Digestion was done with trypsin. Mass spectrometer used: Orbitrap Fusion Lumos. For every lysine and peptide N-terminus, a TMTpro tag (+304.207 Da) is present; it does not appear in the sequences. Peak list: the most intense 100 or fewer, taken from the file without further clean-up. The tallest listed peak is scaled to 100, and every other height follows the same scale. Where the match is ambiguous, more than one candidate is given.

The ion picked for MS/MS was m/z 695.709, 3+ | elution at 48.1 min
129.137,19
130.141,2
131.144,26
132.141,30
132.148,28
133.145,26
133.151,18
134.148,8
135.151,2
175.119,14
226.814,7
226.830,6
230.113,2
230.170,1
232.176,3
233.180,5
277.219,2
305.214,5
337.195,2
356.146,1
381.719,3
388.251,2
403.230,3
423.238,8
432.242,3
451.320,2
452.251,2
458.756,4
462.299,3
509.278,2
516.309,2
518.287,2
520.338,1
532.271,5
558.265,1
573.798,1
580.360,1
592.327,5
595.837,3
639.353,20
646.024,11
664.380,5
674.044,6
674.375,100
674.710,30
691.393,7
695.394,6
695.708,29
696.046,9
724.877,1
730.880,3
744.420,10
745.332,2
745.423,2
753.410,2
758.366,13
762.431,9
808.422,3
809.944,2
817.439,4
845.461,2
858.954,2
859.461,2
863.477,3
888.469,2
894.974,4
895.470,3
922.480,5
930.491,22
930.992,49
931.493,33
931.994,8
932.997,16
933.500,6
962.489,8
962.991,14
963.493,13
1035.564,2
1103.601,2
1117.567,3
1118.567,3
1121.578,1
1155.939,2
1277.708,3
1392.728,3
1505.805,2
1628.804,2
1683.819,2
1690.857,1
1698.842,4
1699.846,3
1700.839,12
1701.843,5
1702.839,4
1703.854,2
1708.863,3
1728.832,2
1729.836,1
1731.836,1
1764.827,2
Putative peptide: M(ox)QIDSKPEELDR
Chance of being right: 99%
Competing matches: none found
Molecular formula: C76[13C]14H151N19[15N]4O30S
Explained intensity: 54%
Cleavages seen: 9 of 11
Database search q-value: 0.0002
Measured neutral mass: 2084.105 Da
Ions assigned: 129.14 reporter ion; 130.14 reporter ion; 131.14 reporter ion; 132.14 reporter ion; 132.15 reporter ion; 133.15 reporter ion; 133.15 reporter ion; 134.15 reporter ion; 135.15 reporter ion; 175.12 y1; 305.21 whole tag; 403.23 y3; 452.25 b1; 516.31 b2-CH4SO; 532.27 y4; 595.84 y7 2+; 639.35 y8 2+; 664.38 b6 2+; 674.38 precursor-CH4SO 3+; 674.71 precursor-CH4SO 3+ isotope; 695.71 precursor 3+; 696.05 precursor 3+ isotope; 744.42 b4-CH4SO; 745.42 b4-CH4SO isotope; 753.41 y10 2+; 758.37 y6; 808.42 b4; 817.44 y11 2+; 1277.71 y8; 1392.73 y9; 1505.81 y10